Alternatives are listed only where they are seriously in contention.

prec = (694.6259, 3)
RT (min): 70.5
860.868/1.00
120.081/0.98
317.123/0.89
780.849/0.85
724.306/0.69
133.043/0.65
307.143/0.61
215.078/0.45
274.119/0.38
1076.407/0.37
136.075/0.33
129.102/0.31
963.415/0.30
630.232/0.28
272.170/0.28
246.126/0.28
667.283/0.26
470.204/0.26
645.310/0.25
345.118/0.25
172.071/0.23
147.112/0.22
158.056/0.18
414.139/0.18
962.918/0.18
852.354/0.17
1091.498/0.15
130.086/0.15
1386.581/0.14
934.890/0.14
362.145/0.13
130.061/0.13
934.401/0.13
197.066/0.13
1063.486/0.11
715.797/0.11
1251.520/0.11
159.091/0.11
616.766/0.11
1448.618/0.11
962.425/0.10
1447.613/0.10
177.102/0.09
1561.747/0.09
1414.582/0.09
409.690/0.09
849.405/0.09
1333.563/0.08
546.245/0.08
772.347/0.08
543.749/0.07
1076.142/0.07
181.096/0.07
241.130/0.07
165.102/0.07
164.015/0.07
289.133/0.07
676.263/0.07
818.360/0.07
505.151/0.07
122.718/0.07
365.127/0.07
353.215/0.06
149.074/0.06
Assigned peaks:
120.081	Imm-F
129.102	y1-H2O
130.061	a1
130.086	y1-NH3
133.043	Imm-C(cam)
136.075	Imm-Y
147.112	y1
158.056	b1
197.066	b2-H2O
215.078	b2
289.133	y2-H2O
307.143	y2
345.118	b3-NH3
362.145	b3
365.127	int. GFC(cam)
470.204	y3
505.151	b4-NH3
543.749	b9-NH3++
616.766	y9++
630.232	y4
667.283	y10++
715.797	y11-NH3++
724.306	y11++
772.347	y12-NH3++
780.849	y12++
852.354	y13-NH3++
860.868	y13++
934.401	y14++
962.918	y15++
963.415	y15++ M+1
1076.407	y8
1333.563	y10
1447.613	y11
1448.618	y11 M+1
Interpretation: (carb)-NGFC(cam)LNTRPGYEC(cam)YC(cam)K - medium
Precursor neutral mass: 2080.856 Da

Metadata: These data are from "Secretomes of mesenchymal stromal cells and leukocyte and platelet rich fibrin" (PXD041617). Biological source: Homo sapiens. Sample conditions: material: L-PRF conditioned medium; extract: conditioned medium, 3 kDa ultrafiltration. The protease here was trypsin. The measurements used LTQ Orbitrap Elite as the mass spectrometer and HCD for fragmentation.